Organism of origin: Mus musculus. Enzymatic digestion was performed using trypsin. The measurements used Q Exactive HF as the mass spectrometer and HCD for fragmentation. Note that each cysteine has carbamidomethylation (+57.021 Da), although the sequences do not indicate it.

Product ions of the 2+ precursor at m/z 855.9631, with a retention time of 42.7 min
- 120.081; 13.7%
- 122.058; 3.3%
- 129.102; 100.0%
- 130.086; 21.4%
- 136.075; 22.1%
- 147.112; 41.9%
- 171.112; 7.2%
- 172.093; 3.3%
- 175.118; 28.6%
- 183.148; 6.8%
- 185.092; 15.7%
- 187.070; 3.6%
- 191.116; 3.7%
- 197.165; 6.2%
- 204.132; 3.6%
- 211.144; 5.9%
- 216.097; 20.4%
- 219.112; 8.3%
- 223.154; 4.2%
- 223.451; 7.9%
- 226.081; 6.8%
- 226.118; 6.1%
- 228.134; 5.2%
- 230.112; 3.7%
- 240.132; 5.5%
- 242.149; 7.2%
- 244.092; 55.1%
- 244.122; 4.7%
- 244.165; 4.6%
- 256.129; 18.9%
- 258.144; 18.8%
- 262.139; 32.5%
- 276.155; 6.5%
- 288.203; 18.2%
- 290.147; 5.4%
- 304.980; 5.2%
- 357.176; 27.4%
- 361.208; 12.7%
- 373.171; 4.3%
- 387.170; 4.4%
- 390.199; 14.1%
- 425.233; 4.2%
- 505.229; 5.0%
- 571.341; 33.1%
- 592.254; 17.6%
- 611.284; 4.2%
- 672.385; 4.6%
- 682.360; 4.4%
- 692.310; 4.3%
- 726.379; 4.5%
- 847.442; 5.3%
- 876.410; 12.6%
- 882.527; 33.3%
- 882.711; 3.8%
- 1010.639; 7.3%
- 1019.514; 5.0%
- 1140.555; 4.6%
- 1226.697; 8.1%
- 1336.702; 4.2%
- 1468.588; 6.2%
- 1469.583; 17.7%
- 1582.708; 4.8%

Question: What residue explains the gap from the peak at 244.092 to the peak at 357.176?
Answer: Spacing 113.084 -> leucine or isoleucine (L/I), residue mass 113.084.

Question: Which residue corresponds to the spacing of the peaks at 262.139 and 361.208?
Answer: The distance between the peaks is 99.069, which fits the residue mass of valine (V), 99.068.

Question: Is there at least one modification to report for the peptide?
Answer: No modifications to list.

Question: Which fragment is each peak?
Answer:
147.11  y1+ +K
262.14  y2+ +D
361.21  y3+ +V
571.34  y5+ +PL
672.39  y6+ +T
882.53  y8+ +PI
1226.70  y11+ +TDK
244.09  b2+ +NE
357.18  b3+ +L
129.10  y1-H2O+
130.09  y1-NH3+
226.08  b2-H2O+
216.10  a2+
847.44  prec-NH3++

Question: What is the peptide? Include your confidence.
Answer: NELQTDKPITPLVDK (99%)

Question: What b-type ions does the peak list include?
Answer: b2 and b3.

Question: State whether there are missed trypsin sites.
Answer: None were missed.

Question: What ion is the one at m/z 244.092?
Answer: The ion b2+ gives the peak at m/z 244.092; it corresponds to the first 2 residues (NE), charge 1+.